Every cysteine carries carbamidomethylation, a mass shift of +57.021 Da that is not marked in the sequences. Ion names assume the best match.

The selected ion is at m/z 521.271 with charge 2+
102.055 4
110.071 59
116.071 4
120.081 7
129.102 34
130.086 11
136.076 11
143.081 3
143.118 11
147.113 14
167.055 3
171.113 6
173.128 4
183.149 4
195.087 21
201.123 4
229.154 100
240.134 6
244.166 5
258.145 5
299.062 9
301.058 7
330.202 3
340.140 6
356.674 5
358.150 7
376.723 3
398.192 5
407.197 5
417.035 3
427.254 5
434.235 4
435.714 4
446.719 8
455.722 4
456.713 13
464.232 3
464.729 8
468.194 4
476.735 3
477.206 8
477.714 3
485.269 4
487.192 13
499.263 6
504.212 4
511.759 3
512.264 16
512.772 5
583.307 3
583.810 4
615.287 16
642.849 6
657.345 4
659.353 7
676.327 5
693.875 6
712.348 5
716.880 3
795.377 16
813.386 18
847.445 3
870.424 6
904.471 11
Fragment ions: 229.154 (y2); 330.202 (y3); 427.254 (y4); 904.471 (y8); 195.087 (b2); 358.150 (b3); 487.192 (b4); 615.287 (b5); 356.674 (b6^2); 813.386 (b7); 407.197 (b7^2); 455.722 (b8^2); 340.140 (b3-H2O); 795.377 (b7-H2O); 398.192 (b7-H2O^2); 446.719 (b8-H2O^2); 512.264 (precursor-H2O^2); 240.134 (int(EK-H2O)); 258.145 (int(EK)); 102.055 (imm E); 110.071 (imm H); 136.076 (imm Y)
Interpretation: HGYEKPTPI
Reliability: high, 99%
Calculated mass: 1040.5291 Da; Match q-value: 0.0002; From protein: Probable ATP-dependent RNA helicase DDX46 (DDX46, Q7L014); Residues: 390-398; Measured neutral mass: 1040.527 Da; Order not fixed by the main ion series: none

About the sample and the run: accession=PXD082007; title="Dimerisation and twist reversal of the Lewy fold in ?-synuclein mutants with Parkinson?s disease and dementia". Sample: Homo sapiens. Sarkosyl-insoluble pellets dissolved in hexafluoroisopropanol, dried, reduced/alkylated in urea, digested with Lys-C then trypsin, desalted on C18/Poros R3 stage tips; label-free LC-MS/MS on Q Exactive Plus Orbitrap. Sample conditions: material: brain; extract: sarkosyl-insoluble fraction; method: label-free LC-MS/MS, Q Exactive Plus. Protease used: trypsin. Precursors were fragmented using HCD.